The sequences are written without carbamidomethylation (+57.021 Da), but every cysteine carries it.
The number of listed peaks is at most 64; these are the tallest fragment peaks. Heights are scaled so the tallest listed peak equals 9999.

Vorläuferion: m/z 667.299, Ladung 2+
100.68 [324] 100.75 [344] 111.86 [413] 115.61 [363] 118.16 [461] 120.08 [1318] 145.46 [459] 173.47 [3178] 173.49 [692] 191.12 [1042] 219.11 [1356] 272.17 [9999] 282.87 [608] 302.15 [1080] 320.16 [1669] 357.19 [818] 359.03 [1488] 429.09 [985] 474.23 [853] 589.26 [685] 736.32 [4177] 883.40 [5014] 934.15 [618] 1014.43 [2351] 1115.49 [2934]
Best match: FATMFFDSDPR - very high, 99%
PTMs: none
Elemental formula: C61H84N14O18S
Monoisotopic mass: 1332.5809 Da
Matched intensity: 75%
Bonds covered: 7 of 10
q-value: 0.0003
Neutral mass: 1332.583 Da
Order not fixed by the main ion series: F1-A2, S8-D9, P10-R11
Fragment annotation: y2 (272.17), y4 (474.23), y5 (589.26), y6 (736.32), y7 (883.40), y8 (1014.43), y9 (1115.49), b2 (219.11), b3 (320.16), b3-H2O (302.15), a2 (191.12), imm F (120.08)

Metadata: Sampled organism(s): Schizosaccharomyces japonicus. Sample conditions: material: vegetative cells; genotype: Pab2-TurboID fusion; treatment: bait: Pab2-TurboID proximity labeling; extract: streptavidin enrichment of biotinylated proteins. Digestion of the proteins employed trypsin. MS/MS on Orbitrap Fusion, fragmentation by HCD.